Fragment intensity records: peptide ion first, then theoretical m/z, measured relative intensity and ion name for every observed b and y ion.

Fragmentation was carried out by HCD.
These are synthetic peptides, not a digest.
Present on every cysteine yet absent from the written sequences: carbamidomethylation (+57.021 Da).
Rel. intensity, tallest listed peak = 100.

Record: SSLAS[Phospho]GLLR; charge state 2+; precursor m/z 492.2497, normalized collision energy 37
175.07	47	b2
175.12	100	y1
288.16	9	b3
288.20	28	y2
401.29	15	y3
405.22	5	y7++
458.31	48	y4
625.31	24	y5
696.34	8	y6

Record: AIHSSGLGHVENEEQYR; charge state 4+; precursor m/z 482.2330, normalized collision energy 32
175.12	54	y1
185.13	5	b2
233.62	2	y3++
322.19	25	b3
338.18	59	y2
363.52	2	b11+++
409.22	7	b4
430.72	42	b9++
466.24	100	y3
480.26	13	b10++
496.25	6	b5
544.78	24	b11++
553.27	14	b6
595.28	28	y4
601.80	39	b12++
630.78	3	y10++
666.32	23	b13++
723.38	9	b8
730.84	3	b14++
860.44	6	b9
959.51	3	b10

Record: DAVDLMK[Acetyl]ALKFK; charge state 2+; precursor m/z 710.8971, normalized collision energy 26
147.11	21	y1
187.07	43	b2
286.14	26	b3
294.18	54	y2
401.17	39	b4
422.28	39	y3
454.28	2	y7++
510.82	24	y8++
514.25	26	b5
535.36	17	y4
564.31	2	b10++
568.33	62	y9++
606.40	31	y5
617.87	90	y10++
645.29	14	b6
653.38	37	y11++
776.50	52	y6
815.40	13	b7
886.43	27	b8
907.54	73	y7
999.52	24	b9
1020.63	44	y8
1127.61	5	b10
1135.65	100	y9
1234.72	12	y10
1274.68	20	b11

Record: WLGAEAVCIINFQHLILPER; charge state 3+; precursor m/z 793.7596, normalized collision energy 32
175.12	20	y1
300.17	47	b2
304.16	2	y2
357.19	31	b3
401.21	100	y3
439.27	5	y7++
514.30	74	y4
557.27	3	b5
576.83	3	y9++
627.38	45	y5
633.85	13	y10++
690.39	22	y11++
727.38	3	b7
740.47	35	y6
746.94	14	y12++
826.95	59	y13++
876.48	36	y14++
877.53	53	y7
912.00	38	y15++
976.52	28	y16++
1005.58	25	y8
1012.04	8	y17++
1040.55	81	y18++
1097.10	13	y19++
1152.65	21	y9
1266.70	50	y10
1379.78	37	y11
1492.86	8	y12
1652.89	10	y13

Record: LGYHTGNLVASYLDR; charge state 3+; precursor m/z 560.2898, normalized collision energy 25
171.11	2	b2
175.12	4	y1
283.65	3	y4++
290.15	2	y2
327.17	3	y5++
362.68	3	y6++
372.18	3	b7++
403.23	12	y3
412.22	2	y7++
428.72	18	b8++
478.25	8	b9++
513.77	3	b10++
554.29	3	y10++
557.29	1	b11++
566.29	15	y4
653.33	39	y5
724.36	100	y6
743.35	18	b7
783.39	2	y14++
823.43	10	y7
856.43	60	b8
955.50	11	b9
1026.54	3	b10

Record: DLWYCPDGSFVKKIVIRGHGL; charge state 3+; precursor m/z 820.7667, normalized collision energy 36
132.10	3	y1
229.12	26	b2
326.18	6	y3
383.20	7	y4
415.20	41	b3
496.82	3	y9++
539.30	17	y5
560.87	4	y10++
578.26	5	b4
652.39	17	y6
683.94	3	y12++
727.45	5	y13++
751.46	45	y7
755.96	32	y14++
813.48	9	y15++
862.00	100	y16++
864.54	49	y8
942.02	52	y17++
992.64	50	y9
1023.55	33	y18++
1116.59	5	y19++
1120.73	38	y10
1219.80	14	y11
1366.87	5	y12
1510.92	4	y14

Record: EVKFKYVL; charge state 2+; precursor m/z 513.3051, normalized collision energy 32
132.10	100	y1
229.12	24	b2
231.17	67	y2
357.21	22	b3
394.23	8	y3
398.22	8	b6++
399.25	51	y6++
447.76	18	b7++
448.78	20	y7++
522.33	35	y4
632.38	15	b5
669.40	61	y5
795.44	28	b6
797.49	85	y6
894.51	13	b7
896.56	4	y7

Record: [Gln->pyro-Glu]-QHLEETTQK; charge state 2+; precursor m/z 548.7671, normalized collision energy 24
147.11	31	y1
249.10	100	b2
275.17	11	y2
362.18	55	b3
376.22	18	y3
477.27	35	y4
491.22	43	b4
493.25	6	y8++
606.31	44	y5
620.27	26	b5
721.32	10	b6
735.35	61	y6
822.36	6	b7
848.44	60	y7
950.42	12	b8